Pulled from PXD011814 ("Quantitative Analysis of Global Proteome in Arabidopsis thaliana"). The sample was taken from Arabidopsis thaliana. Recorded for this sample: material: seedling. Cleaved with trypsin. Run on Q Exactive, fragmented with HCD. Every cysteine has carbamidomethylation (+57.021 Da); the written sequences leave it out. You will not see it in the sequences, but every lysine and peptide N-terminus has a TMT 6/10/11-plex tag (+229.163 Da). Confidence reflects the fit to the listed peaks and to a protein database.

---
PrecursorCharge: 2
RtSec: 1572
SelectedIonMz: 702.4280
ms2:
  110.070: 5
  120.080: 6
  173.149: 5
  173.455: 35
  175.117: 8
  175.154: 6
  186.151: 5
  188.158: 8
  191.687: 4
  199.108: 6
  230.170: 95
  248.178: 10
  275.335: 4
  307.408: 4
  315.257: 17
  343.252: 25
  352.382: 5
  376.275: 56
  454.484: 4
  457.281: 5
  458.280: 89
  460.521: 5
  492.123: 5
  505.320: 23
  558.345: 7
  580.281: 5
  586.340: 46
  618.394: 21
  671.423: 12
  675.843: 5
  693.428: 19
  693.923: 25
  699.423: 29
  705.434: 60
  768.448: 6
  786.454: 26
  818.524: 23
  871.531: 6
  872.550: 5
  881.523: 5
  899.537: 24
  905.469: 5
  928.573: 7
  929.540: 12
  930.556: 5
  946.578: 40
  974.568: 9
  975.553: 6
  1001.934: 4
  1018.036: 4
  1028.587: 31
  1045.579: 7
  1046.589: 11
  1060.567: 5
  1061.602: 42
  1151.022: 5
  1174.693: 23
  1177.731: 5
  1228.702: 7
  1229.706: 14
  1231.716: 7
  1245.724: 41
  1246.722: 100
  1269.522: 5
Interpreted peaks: 376.275 [y1 +K]; 505.320 [y2 +E]; 705.434 [y4 +SL]; 818.524 [y5 +I]; 946.578 [y6 +Q]; 1061.602 [y7 +D]; 343.252 [b1 +L]; 458.280 [b2 +D]; 586.340 [b3 +Q]; 699.423 [b4 +I]; 786.454 [b5 +S]; 899.537 [b6 +L]; 1028.587 [b7 +E]; 928.573 [y6-H2O]; 929.540 [y6-NH3]; 768.448 [b5-H2O]; 881.523 [b6-H2O]; 315.257 [a1]; 558.345 [a3]; 693.428 [p-H2O^2+]; 230.170 [whole tag]; 693.923 [p-H2O^2+ iso1]
Suggested sequence: LDQISLEK
Confidence: secure, 99%
Modified residues: only the fixed ones; Elemental formula: C57[13C]8H112N12[15N]2O19; Calculated monoisotopic mass: 1402.8437 Da; Explained intensity: 61%; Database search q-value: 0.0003; Order taken from the database: none